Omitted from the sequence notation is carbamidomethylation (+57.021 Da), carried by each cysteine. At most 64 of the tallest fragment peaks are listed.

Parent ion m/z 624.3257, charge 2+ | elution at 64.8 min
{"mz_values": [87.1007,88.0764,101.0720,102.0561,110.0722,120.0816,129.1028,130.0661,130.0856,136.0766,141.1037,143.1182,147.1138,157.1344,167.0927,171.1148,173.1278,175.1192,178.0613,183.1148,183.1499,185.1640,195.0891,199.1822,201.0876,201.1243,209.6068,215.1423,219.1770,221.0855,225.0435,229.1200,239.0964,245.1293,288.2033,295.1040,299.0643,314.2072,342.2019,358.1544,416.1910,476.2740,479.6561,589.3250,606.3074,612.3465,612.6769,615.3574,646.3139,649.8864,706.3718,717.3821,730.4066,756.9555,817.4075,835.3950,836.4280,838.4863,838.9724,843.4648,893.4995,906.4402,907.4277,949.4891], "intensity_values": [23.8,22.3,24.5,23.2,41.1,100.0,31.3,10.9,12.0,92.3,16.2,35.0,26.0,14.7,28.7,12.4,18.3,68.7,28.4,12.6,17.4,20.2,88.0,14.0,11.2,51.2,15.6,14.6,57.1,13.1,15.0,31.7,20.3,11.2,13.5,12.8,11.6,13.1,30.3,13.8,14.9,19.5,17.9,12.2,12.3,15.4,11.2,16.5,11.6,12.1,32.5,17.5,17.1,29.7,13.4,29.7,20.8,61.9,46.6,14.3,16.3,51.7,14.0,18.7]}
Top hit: (fo)-SILAETEGMLR - 0.60; alternatively something else - 0.40
Neutral mass: 1246.637 Da
Assignments:
175.1192	y1
288.2033	y2
476.2740	y4
835.3950	y7
906.4402	y8
229.1200	b2
342.2019	b3
201.1243	a2
314.2072	a3
102.0561	E immonium

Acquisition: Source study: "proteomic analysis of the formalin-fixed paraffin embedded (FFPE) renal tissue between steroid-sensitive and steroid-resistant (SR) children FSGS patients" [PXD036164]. Organism(s): Homo sapiens. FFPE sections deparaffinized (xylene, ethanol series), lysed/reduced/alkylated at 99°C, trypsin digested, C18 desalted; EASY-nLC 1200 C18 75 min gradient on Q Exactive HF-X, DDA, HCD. The sample: material: kidney biopsy, formalin-fixed paraffin-embedded; clinical group: focal segmental glomerulosclerosis (children). The protease used was trypsin. The fragmentation method was HCD.